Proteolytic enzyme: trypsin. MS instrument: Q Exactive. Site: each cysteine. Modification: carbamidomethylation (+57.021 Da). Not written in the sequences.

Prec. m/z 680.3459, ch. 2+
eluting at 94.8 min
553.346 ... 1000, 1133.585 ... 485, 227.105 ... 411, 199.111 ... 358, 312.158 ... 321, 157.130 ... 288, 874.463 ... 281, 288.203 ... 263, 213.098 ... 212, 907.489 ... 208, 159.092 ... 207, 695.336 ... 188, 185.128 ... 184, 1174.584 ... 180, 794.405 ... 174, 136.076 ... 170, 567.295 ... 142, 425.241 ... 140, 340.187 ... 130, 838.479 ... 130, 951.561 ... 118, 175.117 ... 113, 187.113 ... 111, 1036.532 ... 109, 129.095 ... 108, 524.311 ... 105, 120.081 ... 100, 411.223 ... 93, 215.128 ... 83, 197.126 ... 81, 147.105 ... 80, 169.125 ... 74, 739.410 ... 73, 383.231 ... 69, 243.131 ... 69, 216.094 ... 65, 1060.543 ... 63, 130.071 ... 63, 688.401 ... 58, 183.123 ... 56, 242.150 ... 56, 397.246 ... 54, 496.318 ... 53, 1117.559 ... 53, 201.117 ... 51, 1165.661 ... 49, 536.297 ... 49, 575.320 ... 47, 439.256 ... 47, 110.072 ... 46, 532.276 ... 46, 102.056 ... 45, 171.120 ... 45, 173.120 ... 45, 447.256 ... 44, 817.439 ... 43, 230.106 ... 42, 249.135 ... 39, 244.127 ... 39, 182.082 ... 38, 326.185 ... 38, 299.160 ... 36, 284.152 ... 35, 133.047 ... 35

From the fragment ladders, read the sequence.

With m/z 680.3459 and charge 2+, the precursor has a neutral mass of 1358.677 Da.

y series | from C-terminus | start H2O + H+ (19.018):
y1 175.117: +156.099 = R
y2 288.203: +113.086 = L/I
y4 532.276: +244.073 = possibly D + E, or M(+15.99) + P (order not shown)
y5 695.336: +163.060 = Y
y6 794.405: +99.069 = V
y7 907.489: +113.084 = L/I
y8 1036.532: +129.043 = E
y9 1133.585: +97.053 = P
Last y -> MH+ (whole peptide): 226.10 = possibly E + P (order not shown)

So far the sequence reads <gap 226.10>PELVY<gap 244.073>LR, with masses in place of the unread parts. Each L may be isoleucine.

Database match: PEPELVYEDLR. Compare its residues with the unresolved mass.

226.10: PE, 226.095 by calculation
244.073: ED, 244.070 by calculation
Its calculated mass is 1358.672 Da, and the precursor gives 1358.677.

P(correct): 99%
Fragment matches:
y9+	1133.585
b2+	227.105
y2+	288.203
y7+	907.489
y5+	695.336
y6+	794.405
Y immonium	136.076
y9++	567.295
int(PEL)	340.187
y1+	175.117
y8+	1036.532
int(PELV)	439.256
y4+	532.276
E immonium	102.056